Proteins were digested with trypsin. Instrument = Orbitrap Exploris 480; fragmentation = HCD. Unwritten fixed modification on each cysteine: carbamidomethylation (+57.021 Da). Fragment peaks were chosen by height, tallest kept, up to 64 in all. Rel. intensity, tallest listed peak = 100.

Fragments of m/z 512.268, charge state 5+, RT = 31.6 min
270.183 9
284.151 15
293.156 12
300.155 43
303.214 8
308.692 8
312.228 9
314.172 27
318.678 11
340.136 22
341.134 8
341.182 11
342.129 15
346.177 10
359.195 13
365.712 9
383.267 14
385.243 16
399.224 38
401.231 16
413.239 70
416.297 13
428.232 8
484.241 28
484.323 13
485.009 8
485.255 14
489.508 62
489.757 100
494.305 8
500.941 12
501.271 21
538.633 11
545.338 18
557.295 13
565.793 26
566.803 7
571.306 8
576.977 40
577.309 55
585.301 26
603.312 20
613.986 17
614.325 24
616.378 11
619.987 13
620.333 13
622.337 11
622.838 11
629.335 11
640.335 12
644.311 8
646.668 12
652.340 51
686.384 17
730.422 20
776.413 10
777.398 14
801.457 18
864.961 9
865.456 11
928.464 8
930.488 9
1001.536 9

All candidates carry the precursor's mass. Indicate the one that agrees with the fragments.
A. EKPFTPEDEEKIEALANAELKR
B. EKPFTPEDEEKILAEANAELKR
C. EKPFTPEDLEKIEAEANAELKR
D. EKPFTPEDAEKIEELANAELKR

The peptide is EKPFTPEDLEKIEAEANAELKR (C).

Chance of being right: 99%
Annotated peaks: [(293.156, "b5-H2O++"), (303.214, "y2"), (308.692, "y5++"), (314.172, "IEA internal"), (342.129, "PED internal"), (346.177, "PFT internal"), (365.712, "y6++"), (401.231, "y7++"), (416.297, "y3"), (500.941, "y13+++"), (501.271, "y9++"), (538.633, "y14+++"), (545.338, "y4"), (565.793, "y10++"), (576.977, "y15+++"), (577.309, "y15+++ 13C"), (585.301, "b5-H2O"), (603.312, "b5"), (616.378, "y5"), (619.987, "y16+++"), (622.337, "y11++"), (622.838, "y11++ 13C"), (652.340, "y17+++"), (686.384, "y12++"), (730.422, "y6"), (801.457, "y7"), (864.961, "y15++"), (865.456, "y15++ 13C"), (930.488, "y8"), (1001.536, "y9")]